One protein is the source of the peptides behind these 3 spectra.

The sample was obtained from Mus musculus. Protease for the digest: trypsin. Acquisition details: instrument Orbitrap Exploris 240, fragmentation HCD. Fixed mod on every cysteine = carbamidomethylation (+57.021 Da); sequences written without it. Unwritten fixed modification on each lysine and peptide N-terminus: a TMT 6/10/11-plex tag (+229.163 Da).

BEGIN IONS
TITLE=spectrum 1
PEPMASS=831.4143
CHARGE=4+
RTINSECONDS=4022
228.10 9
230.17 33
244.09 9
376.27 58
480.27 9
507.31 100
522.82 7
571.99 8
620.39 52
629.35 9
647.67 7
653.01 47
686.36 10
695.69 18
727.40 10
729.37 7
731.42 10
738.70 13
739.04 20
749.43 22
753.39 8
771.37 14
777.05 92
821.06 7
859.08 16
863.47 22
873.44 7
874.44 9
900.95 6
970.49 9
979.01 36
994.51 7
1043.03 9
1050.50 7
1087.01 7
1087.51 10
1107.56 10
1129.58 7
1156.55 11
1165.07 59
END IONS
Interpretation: EKNEIQNRLEEDQEDMNELMK
Certainty: confident
Annotation:
376.27,y1
507.31,y2
620.39,y3
749.43,y4
863.47,y5
994.51,y6
480.27,b4++
979.01,b12++
653.01,b12+++
1043.03,b13++
695.69,b13+++
1107.56,b14++
738.70,b14+++
1165.07,b15++
777.05,b15+++
731.42,y4-H2O
727.40,b8-NH3++
970.49,b12-NH3++
1156.55,b15-NH3++
244.09,internal NE
230.17,whole tag
739.04,b14+++ 13C

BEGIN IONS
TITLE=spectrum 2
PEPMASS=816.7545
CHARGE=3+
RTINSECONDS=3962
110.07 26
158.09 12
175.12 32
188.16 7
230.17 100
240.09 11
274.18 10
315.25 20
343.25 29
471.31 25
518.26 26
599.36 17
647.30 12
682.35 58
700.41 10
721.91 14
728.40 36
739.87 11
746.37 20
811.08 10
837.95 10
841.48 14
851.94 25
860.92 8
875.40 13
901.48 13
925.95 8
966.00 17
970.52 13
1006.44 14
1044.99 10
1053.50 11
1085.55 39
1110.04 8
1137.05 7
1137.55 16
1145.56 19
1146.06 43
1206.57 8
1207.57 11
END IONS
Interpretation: LQQELEDKMEVEQQSR
Certainty: confident
Annotation:
175.12,y1
518.26,y4
647.30,y5
746.37,y6
875.40,y7
1006.44,y8
682.35,y9++
739.87,y10++
860.92,y12++
1053.50,y15++
343.25,b1
471.31,b2
599.36,b3
728.40,b4
841.48,b5
970.52,b6
1085.55,b7
721.91,b8++
851.94,b10++
901.48,b11++
966.00,b12++
158.09,y1-NH3
1044.99,y15-NH3++
315.25,a1
700.41,a4
811.08,p-NH3+++
230.17,whole tag

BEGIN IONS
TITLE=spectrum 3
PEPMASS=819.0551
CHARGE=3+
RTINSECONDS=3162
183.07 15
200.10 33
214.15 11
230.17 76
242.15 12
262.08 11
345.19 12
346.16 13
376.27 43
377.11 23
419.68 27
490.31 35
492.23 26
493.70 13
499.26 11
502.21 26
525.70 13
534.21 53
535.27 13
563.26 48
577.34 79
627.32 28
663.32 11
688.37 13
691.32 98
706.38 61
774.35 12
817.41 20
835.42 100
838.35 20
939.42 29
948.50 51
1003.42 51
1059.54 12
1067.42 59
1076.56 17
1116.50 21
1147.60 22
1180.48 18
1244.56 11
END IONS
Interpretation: DM[Oxidation]AQM[Oxidation]NDLQAQIEESNK
Certainty: confident
Annotation:
376.27,y1
490.31,y2
577.34,y3
706.38,y4
835.42,y5
948.50,y6
1076.56,y7
1147.60,y8
345.19,b1
492.23,b2
563.26,b3
691.32,b4
838.35,b5
1067.42,b7
688.37,y4-H2O
817.41,y5-H2O
1059.54,y7-NH3
499.26,b3-CH4SO
627.32,b4-CH4SO
774.35,b5-CH4SO
1003.42,b7-CH4SO
1116.50,b8-CH4SO
1244.56,b9-CH4SO
535.27,a3
663.32,a4
200.10,internal AQ
214.15,internal LQ-CO
242.15,internal LQ
262.08,internal M[Oxidation]N
377.11,internal M[Oxidation]ND
230.17,whole tag

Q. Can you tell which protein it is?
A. Unconventional myosin-XVIIIa (Myo18a, Q9JMH9).